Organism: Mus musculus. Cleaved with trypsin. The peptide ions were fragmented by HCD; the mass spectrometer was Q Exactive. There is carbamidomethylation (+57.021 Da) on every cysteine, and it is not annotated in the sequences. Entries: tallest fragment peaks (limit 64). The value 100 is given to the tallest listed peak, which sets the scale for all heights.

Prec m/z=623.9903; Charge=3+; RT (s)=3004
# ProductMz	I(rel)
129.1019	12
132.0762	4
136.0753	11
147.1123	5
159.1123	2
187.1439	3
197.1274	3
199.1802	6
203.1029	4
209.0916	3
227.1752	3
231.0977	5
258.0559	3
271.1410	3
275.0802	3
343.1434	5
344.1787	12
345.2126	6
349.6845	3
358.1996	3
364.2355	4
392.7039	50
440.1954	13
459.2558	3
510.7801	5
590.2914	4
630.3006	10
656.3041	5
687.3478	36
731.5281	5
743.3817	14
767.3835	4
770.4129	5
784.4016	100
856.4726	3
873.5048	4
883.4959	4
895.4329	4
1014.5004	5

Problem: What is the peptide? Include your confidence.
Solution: NCK[GG]ILLTEPPMNPTK
Probability correct: 0.99

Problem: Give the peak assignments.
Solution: 784.40 is y7; 392.70 is y7^2; 687.35 is y6; 743.38 is b5; 440.20 is int PPMN; 344.18 is y6^2; 129.10 is y1-18; 630.30 is b4; 199.18 is int IL-28; 345.21 is y3; 1014.50 is y9; 343.14 is int PMN; 231.10 is int TE; 147.11 is y1; 203.10 is int TE-28; 895.43 is y8-18; 590.29 is y5; 856.47 is b6; 459.26 is y4; 275.08 is b2; 258.06 is b2-17; 227.18 is int IL

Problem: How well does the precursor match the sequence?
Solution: The theoretical m/z is 623.9902, which gives an error of +0.1 ppm.

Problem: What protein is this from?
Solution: Actin-related protein 2 (Actr2, P61161), residues 104 to 118 (other genes whose proteins hold it: 1).

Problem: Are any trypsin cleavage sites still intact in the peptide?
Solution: No.